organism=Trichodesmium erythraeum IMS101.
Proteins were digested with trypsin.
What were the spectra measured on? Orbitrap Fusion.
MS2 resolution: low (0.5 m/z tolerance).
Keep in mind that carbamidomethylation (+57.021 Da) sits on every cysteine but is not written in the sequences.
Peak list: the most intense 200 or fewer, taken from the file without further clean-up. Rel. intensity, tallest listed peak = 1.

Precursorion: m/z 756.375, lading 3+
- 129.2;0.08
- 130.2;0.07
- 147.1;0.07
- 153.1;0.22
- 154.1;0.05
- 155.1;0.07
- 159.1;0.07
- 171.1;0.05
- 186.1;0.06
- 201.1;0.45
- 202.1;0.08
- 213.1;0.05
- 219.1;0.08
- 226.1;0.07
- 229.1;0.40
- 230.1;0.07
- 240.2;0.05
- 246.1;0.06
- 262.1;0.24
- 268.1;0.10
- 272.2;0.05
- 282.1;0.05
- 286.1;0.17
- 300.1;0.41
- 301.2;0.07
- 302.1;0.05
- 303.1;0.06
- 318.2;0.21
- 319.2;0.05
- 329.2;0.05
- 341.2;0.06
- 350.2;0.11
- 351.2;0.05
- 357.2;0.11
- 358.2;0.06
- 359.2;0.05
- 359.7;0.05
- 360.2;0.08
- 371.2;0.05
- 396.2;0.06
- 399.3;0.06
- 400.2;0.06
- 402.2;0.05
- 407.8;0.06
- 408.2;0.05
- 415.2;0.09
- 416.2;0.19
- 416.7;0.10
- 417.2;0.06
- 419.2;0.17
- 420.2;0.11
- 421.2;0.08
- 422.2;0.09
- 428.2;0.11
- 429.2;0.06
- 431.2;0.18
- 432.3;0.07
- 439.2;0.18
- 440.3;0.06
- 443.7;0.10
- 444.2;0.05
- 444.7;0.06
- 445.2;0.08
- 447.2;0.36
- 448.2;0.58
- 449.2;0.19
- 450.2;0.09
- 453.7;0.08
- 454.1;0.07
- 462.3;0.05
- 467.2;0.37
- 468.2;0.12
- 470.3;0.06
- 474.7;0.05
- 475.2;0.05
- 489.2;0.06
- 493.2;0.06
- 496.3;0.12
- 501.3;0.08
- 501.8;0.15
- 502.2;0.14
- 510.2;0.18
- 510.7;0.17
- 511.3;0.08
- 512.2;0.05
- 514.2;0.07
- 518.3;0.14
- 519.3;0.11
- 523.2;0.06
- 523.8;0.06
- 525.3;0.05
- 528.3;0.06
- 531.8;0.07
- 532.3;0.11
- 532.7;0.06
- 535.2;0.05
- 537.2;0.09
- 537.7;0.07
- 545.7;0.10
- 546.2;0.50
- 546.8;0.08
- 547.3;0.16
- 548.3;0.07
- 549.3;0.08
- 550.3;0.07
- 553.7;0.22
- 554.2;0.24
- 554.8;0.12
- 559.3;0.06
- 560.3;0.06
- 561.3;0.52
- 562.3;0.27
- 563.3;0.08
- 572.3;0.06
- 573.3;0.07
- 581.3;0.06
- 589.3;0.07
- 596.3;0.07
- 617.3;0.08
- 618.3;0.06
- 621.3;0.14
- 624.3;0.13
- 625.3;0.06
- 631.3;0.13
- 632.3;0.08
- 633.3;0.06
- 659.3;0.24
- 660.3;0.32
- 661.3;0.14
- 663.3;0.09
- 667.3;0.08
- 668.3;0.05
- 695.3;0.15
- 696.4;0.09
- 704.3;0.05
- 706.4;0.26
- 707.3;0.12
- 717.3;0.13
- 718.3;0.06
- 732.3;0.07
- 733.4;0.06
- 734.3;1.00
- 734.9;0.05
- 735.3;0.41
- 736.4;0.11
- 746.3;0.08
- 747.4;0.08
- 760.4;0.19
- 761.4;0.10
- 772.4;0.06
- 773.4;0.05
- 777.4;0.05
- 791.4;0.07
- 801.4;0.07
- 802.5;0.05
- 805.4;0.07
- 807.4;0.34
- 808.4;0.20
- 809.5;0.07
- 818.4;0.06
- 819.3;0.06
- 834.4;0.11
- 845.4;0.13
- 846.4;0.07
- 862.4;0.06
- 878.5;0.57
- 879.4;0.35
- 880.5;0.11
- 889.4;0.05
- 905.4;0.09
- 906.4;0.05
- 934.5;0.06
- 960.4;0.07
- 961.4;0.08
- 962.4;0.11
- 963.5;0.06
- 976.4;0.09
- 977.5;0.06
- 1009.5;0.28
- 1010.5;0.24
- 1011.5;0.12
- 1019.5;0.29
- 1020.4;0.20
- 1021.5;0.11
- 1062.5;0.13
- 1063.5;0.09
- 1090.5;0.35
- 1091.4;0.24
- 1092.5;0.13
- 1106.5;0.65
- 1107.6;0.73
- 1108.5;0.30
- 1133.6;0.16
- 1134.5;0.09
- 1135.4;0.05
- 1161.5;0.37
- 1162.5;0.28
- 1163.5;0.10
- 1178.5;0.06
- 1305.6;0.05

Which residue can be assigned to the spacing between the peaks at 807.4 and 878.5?
The two peaks differ by 71.1; this matches alanine (A), residue mass 71.0.

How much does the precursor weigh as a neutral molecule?
2266.103 Da. Working: subtract the proton mass 1.00728 from the m/z, then multiply by 3.

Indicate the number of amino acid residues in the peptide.
22 amino acid residues.

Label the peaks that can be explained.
[(147.1, "y1"), (262.1, "y2"), (448.2, "y3"), (561.3, "y4"), (660.3, "y5"), (807.4, "y6"), (878.5, "y7"), (1009.5, "y8"), (1106.5, "y9"), (553.7, "y9(2+)"), (186.1, "b2"), (467.2, "b5"), (621.3, "b7"), (734.3, "b8"), (416.2, "b9(2+)"), (962.4, "b10"), (1019.5, "b11"), (510.2, "b11(2+)"), (1090.5, "b12"), (545.7, "b12(2+)"), (1161.5, "b13"), (695.3, "b15(2+)"), (431.2, "y3-NH3"), (717.3, "b8-NH3"), (439.2, "a5"), (706.4, "a8"), (159.1, "W immonium"), (432.3, "y3-NH3 M+1"), (468.2, "b5 M+1"), (661.3, "y5 M+1"), (718.3, "b8-NH3 M+1"), (808.4, "y6 M+1"), (879.4, "y7 M+1"), (963.5, "b10 M+1"), (1020.4, "b11 M+1"), (1091.4, "b12 M+1"), (1162.5, "b13 M+1")]

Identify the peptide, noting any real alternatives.
ANSGHPGLPMGAAPMAFVLWDK 0.99

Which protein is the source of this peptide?
Transketolase (Tery_0450, Q119B5), residues 27 to 48.